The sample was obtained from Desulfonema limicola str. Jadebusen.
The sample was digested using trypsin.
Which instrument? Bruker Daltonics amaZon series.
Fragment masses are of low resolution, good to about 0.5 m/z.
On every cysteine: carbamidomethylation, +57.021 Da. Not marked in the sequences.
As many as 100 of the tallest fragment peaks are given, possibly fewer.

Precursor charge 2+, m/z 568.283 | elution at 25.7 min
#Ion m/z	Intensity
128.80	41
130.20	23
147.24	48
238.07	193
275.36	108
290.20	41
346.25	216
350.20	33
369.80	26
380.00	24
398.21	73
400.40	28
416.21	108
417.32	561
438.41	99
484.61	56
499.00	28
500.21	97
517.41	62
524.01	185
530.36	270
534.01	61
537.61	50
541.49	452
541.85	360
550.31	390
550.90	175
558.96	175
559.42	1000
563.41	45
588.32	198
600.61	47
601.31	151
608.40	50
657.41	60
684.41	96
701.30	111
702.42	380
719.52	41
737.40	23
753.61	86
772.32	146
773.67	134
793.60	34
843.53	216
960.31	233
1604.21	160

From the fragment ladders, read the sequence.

At charge 2+, a precursor m/z of 568.283 gives a neutral mass of 1134.551 Da.

The y ions, taken from the C-terminus, build up from water plus a proton (19.018):
y1 147.24: +128.22 = K/Q
y2 275.36: +128.12 = K/Q
y3 346.25: +70.89 = A
y4 417.32: +71.07 = A
y5 530.36: +113.04 = L/I
y6 601.31: +70.95 = A
y7 702.42: +101.11 = T
Subtract the last y ion from the whole peptide (MH+): 433.14 = a gap (residues unknown)

b series, read from the N-terminus, beginning at a proton (1.007):
b2 290.20: +289.19 = a gap, perhaps C(+57.02) + E
b? 719.52: +429.32 = a gap (residues unknown)

The complement of y 702.42 lies 143.95 from b 290.20: a gap, perhaps G + S

These singly charged ions give only part of the sequence: [289.19][143.95]TALAA(K/Q)(K/Q). I and L are not distinguished.

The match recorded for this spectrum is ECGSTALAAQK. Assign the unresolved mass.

289.19 = EC(cam) (calculated 289.073)
143.95 = GS (calculated 144.053)
Its calculated mass is 1134.534 Da, and the precursor gives 1134.551.

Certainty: almost certain
Ions assigned: 559.42 precursor-H2O(2+), 417.32 y4, 702.42 y7, 530.36 y5, 843.53 b9-H2O, 346.25 y3, 588.32 b6-H2O, 601.31 y6, 772.32 b8-H2O, 701.30 b7-H2O, 275.36 y2, 416.21 b4-H2O, 684.41 y7-H2O, 147.24 y1, 719.52 b7, 290.20 b2, 400.40 y4-NH3, 130.20 y1-NH3